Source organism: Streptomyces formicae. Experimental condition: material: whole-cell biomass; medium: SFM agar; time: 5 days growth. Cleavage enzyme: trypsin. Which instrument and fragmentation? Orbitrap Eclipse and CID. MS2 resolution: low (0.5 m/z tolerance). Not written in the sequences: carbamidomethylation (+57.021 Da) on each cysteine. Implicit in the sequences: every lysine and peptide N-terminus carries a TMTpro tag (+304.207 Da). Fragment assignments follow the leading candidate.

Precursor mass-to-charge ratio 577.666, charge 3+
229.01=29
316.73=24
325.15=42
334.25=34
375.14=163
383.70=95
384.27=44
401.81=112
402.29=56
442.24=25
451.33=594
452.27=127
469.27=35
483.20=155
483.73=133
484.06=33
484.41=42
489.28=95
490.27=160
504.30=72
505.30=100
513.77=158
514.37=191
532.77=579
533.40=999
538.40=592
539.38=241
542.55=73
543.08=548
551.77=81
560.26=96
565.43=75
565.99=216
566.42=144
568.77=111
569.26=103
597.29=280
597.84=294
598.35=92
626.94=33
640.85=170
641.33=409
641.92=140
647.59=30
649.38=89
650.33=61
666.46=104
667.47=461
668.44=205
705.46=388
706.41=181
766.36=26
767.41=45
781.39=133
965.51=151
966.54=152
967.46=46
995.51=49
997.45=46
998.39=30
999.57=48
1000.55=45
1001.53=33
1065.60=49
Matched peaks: 334.25 = y3^2 | 383.70 = y4^2 | 401.81 = b5^2 | 451.33 = y1 | 452.27 = y1 isotope | 483.20 = b6^2 | 513.77 = y6^2 | 532.77 = b7^2 | 538.40 = y2 | 539.38 = y2 isotope | 597.29 = b8^2 | 641.33 = b9^2 | 649.38 = y3-H2O | 667.47 = y3 | 668.44 = y3 isotope | 705.46 = b4 | 706.41 = b4 isotope | 766.36 = y4 | 965.51 = b6
Shortlist:
- LSEAPYVESK 99%
PTMs: only the fixed ones
Chemical formula: C66[13C]14H129N13[15N]4O24
Calculated mass: 1729.9747 Da
Intensity explained: 48%
Source protein: Carbon starvation protein A (KY5_5357c, A0A291QG06)
Precursor neutral mass: 1729.976 Da